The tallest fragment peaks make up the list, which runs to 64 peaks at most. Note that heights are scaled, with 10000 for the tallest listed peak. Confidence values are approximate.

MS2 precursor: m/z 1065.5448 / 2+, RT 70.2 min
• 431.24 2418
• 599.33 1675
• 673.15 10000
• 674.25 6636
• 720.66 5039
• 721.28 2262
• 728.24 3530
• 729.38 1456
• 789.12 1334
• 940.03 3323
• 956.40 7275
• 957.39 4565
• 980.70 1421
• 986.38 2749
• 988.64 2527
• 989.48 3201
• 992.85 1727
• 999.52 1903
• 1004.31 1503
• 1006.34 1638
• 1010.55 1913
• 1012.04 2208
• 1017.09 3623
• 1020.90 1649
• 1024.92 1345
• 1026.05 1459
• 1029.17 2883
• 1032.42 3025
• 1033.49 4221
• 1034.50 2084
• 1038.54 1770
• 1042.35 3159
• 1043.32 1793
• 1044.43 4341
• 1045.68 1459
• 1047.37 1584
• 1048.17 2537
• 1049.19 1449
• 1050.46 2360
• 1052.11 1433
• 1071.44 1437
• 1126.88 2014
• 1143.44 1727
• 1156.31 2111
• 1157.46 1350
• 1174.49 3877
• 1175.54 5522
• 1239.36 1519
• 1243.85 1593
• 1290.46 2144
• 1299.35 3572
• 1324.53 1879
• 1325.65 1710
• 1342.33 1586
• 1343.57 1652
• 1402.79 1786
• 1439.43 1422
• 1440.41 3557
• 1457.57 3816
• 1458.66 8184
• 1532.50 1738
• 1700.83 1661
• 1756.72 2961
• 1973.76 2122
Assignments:
y3 +QQR	431.24
y5 +LE	673.15
y8 +TVD	988.64
y10 +DA	1174.49
y12 +LD	1402.79
b3 +[+229.1629]-LQQ	599.33
b4 +E	728.24
b6 +LD	956.40
b7 +D	1071.44
b11	1457.57
b10-H2O	1324.53
b4 13C	729.38
b6 13C	957.39
Candidate: [+229.1629]-LQQELDDATVDLEQQR (prob. 0.99)
Elemental formula: C86[13C]4H149N24[15N]O34; Precursor mass error: -2.5 ppm; Matched intensity: 27%; Cleavages seen: 7 of 15; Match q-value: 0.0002

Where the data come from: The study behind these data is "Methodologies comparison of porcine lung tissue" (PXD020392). Sample source (organism): Sus scrofa domesticus. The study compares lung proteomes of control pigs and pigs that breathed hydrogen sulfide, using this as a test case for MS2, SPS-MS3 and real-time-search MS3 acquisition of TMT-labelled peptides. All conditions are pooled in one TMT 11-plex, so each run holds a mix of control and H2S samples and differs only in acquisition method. Sample details: material: lung tissue; tmt mix: control and hydrogen sulfide inhalation lung samples; fraction: fraction 4. Proteins were cut into peptides with trypsin. The peptide ions were fragmented by CID; the mass spectrometer was Orbitrap Fusion Lumos. The fragment scans are low resolution (about ±0.5 m/z).